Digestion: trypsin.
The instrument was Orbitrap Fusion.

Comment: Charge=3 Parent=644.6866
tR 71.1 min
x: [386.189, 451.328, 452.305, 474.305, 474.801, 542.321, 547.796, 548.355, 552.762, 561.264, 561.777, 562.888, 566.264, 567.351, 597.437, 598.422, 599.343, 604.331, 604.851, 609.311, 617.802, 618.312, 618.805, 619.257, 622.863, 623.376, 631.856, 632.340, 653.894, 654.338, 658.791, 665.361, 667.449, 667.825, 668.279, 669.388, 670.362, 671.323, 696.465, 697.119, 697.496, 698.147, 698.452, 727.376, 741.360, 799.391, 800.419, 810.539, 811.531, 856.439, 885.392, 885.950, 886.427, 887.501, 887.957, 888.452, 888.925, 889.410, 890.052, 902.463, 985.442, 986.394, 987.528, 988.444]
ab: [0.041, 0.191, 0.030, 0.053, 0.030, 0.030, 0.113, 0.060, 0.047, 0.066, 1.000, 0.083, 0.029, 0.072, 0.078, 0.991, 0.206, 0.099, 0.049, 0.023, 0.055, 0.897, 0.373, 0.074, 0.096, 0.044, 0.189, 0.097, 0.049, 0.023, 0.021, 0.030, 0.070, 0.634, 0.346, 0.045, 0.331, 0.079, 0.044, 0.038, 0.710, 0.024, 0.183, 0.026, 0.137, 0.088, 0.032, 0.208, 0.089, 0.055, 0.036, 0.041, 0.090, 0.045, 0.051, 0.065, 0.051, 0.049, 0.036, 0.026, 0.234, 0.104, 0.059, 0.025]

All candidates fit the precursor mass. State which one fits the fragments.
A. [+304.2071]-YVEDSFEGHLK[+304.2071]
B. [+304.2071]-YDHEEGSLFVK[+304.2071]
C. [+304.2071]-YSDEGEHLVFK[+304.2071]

Answer: C
Matches (b and y ions) = 4 for A, 6 for B and 12 for C.

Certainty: 98%
Peak labels:
451.328 y1
474.305 y5++
474.801 y5++ isotope
552.762 b7-H2O++
561.777 b7++
567.351 y7++
609.311 b8-H2O++
618.312 b8++
618.805 b8++ isotope
622.863 y8-H2O++
631.856 y8++
667.825 b9++
670.362 b3
741.360 b10++
799.391 b4
810.539 y4
811.531 y4 isotope
856.439 b5
985.442 b6